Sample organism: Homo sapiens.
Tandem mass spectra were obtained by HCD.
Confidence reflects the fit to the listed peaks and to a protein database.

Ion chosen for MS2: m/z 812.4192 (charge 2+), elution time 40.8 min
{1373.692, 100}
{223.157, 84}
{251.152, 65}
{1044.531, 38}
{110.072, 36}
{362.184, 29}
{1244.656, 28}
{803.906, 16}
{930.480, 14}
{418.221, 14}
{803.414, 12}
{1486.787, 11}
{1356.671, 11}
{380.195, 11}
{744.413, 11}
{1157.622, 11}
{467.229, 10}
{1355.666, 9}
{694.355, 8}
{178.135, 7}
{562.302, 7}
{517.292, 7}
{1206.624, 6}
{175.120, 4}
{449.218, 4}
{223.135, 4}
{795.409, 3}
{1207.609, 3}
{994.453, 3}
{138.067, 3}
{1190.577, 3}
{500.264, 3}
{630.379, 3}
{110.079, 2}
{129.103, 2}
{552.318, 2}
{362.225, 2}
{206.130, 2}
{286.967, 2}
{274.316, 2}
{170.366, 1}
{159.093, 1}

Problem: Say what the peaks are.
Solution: 110.072 immonium H, 159.093 immonium W, 175.120 y1+, 223.157 a2+, 251.152 b2+, 362.184 b3-H2O+, 380.195 b3+, 418.221 y3+, 449.218 b4-H2O+, 467.229 b4+, 500.264 y4-NH3+, 517.292 y4+, 562.302 b5-H2O+, 630.379 y5+, 694.355 b6+, 744.413 y6+, 803.414 prec-H2O++, 803.906 prec-NH3++, 930.480 y8+, 994.453 b9+, 1044.531 y9+, 1157.622 y10+, 1206.624 b11+, 1244.656 y11+, 1355.666 y12-H2O+, 1356.671 y12-NH3+, 1373.692 y12+, 1486.787 y13+

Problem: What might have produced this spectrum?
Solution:
1. HIESINGENIVGWR (prob. 0.99)

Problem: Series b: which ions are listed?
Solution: b2, b3, b4, b6, b9 and b11.

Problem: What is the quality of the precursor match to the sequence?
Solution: Calculation gives m/z 812.4155, hence an error of +4.5 ppm.